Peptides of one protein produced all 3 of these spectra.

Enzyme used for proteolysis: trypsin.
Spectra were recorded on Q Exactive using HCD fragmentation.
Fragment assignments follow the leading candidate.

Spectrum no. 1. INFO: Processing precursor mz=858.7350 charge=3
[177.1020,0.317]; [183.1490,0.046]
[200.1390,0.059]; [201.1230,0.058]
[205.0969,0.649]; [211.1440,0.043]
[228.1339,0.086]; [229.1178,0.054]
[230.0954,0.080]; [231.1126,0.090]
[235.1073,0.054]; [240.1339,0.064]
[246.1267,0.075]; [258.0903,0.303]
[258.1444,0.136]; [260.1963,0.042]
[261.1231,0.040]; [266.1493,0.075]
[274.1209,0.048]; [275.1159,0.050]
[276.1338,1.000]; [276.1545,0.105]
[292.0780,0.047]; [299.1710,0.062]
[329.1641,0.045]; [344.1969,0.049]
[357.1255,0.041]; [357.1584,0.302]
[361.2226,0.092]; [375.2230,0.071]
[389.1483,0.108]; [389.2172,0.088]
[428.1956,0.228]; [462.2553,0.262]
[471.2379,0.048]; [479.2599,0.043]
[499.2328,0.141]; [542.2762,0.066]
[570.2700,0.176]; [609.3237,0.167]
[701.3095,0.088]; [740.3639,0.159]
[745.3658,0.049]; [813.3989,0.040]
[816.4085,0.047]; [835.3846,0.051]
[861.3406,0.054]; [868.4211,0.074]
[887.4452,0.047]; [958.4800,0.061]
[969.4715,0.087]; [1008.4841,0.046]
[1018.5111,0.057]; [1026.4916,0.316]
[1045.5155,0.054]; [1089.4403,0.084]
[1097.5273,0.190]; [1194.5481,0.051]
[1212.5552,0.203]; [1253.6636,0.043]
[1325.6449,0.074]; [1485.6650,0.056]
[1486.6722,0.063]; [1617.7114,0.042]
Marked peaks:
mz,ion
276.1545,y2 +EK
375.2230,y3 +V
462.2553,y4 +S
609.3237,y5 +F
740.3639,y6 +M
868.4211,y7 +Q
969.4715,y8 +T
1026.4916,y9 +G
1097.5273,y10 +A
1212.5552,y11 +D
1325.6449,y12 +L
1485.6650,y13 +C(cam)
205.0969,b2 +GF
276.1338,b3 +A
389.2172,b4 +L
745.3658,b7 +PC(cam)V
816.4085,b8 +A
887.4452,b9 +A
958.4800,b10 +A
258.1444,y2-H2O
1008.4841,y9-H2O
1194.5481,y11-H2O
177.1020,a2
361.2226,a4
183.1490,internal LP-CO
201.1230,internal LD-CO
211.1440,internal LP
229.1178,internal LD
230.0954,internal PC(cam)-CO
235.1073,internal FS
246.1267,internal C(cam)L-CO
258.0903,internal PC(cam)
274.1209,internal C(cam)L
292.0780,internal MC(cam)
357.1584,internal PC(cam)V
389.1483,internal C(cam)LD
428.1956,internal PC(cam)VA
499.2328,internal PC(cam)VAA
570.2700,internal PC(cam)VAAA
1486.6722,y13 iso1
Assignment: GFALPC(cam)VAAAMC(cam)LDAGTQMFSVEK
Chance of being right: 99%

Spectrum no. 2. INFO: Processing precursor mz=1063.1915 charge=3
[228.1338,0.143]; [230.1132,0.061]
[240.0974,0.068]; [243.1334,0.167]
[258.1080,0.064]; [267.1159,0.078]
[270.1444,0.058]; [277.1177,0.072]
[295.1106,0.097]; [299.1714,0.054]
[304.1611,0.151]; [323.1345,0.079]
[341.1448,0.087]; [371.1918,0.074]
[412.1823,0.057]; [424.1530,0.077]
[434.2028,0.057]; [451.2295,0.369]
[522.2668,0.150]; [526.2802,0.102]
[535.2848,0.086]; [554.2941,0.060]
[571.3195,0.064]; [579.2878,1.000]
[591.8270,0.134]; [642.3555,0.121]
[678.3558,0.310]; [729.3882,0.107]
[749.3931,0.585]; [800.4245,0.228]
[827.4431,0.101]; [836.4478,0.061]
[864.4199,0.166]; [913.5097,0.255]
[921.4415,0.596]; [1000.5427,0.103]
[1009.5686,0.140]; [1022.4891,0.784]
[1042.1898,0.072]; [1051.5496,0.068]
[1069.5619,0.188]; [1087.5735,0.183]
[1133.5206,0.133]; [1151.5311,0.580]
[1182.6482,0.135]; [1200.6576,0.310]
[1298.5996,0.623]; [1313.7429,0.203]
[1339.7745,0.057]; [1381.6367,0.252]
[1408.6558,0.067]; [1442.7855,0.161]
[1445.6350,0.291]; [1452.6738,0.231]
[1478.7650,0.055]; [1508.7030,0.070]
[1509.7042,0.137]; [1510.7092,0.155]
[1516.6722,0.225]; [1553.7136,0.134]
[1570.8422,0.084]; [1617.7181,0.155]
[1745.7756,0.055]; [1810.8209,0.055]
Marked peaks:
mz,ion
304.1611,y2 +ER
451.2295,y3 +F
522.2668,y4 +A
579.2878,y5 +G
678.3558,y6 +V
749.3931,y7 +A
864.4199,y8 +D
921.4415,y9 +G
1022.4891,y10 +T
1151.5311,y11 +E
1298.5996,y12 +F
1445.6350,y13 +M(ox)
1516.6722,y14 +A
1617.7181,y15 +T
1745.7756,y16 +Q
571.3195,b5
642.3555,b6 +A
729.3882,b7 +S
800.4245,b8 +A
913.5097,b9 +L
1000.5427,b10 +S
1087.5735,b11 +S
1200.6576,b12 +I
1313.7429,b13 +L
1442.7855,b14 +E
1570.8422,b15 +Q
836.4478,b16++ +T
434.2028,y3-NH3
1133.5206,y11-H2O
1381.6367,y13-CH4SO
1452.6738,y14-CH4SO
1553.7136,y15-CH4SO
1810.8209,y17-CH4SO
554.2941,b5-NH3
1069.5619,b11-H2O
535.2848,b11-H2O++
1182.6482,b12-H2O
591.8270,b12-H2O++
827.4431,b16-H2O++
228.1338,internal LN
230.1132,internal QT
240.0974,internal EQ-H2O
243.1334,internal LE
258.1080,internal EQ
267.1159,internal M(ox)F-CO
277.1177,internal FE
295.1106,internal M(ox)F
299.1714,internal LNA
371.1918,internal LEQ
424.1530,internal M(ox)FE
Assignment: KNTLNASALSSILEQTAM(ox)FETGDAVGAFER
Chance of being right: 99%

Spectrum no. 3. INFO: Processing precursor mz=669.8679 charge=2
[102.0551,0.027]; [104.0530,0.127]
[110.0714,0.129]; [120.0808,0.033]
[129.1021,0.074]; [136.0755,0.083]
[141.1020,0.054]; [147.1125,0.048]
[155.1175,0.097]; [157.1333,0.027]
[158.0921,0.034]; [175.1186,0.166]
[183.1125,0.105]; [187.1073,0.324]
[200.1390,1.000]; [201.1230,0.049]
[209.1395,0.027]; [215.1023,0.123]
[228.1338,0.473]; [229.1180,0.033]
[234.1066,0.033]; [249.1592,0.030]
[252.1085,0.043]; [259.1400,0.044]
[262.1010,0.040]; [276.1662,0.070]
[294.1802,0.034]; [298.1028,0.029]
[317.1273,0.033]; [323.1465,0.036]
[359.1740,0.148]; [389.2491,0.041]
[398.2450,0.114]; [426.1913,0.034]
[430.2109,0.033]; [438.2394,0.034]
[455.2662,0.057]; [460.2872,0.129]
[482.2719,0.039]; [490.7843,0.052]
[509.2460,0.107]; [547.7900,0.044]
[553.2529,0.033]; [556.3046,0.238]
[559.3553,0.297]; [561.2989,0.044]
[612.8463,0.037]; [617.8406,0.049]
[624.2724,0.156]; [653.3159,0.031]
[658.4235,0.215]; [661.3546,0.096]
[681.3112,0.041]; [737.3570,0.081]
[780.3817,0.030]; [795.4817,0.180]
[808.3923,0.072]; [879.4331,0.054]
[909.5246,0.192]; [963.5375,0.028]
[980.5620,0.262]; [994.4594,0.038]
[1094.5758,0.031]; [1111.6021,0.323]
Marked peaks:
mz,ion
175.1186,y1 +R
276.1662,y2 +T
389.2491,y3 +I
460.2872,y4 +A
559.3553,y5 +V
658.4235,y6 +V
795.4817,y7 +H
398.2450,y7++
909.5246,y8 +N
455.2662,y8++
980.5620,y9 +A
490.7843,y9++
1111.6021,y10 +M
556.3046,y10++
612.8463,y11++ +I
228.1338,b2 +NI
359.1740,b3 +M
430.2109,b4 +A
681.3112,b6 +NH
780.3817,b7 +V
158.0921,y1-NH3
259.1400,y2-NH3
963.5375,y9-NH3
482.2719,y9-NH3++
1094.5758,y10-NH3
547.7900,y10-NH3++
200.1390,a2
653.3159,a6
661.3546,prec-NH3++
252.1085,internal NH
317.1273,internal MAN
323.1465,internal ANH
104.0530,imm(M)
110.0714,imm(H)
Assignment: NIMANHVVAITR
Chance of being right: 99%

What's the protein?
Methyl-coenzyme M reductase II subunit beta (mrtB, P21111, Methanothermobacter thermautotrophicus).

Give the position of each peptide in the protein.
NIMANHVVAITR (194-205), KNTLNASALSSILEQTAMFETGDAVGAFER (206-235), GFALPCVAAAMCLDAGTQMFSVEK (387-410).

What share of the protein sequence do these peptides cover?
Covered residues: 66/443 (15%).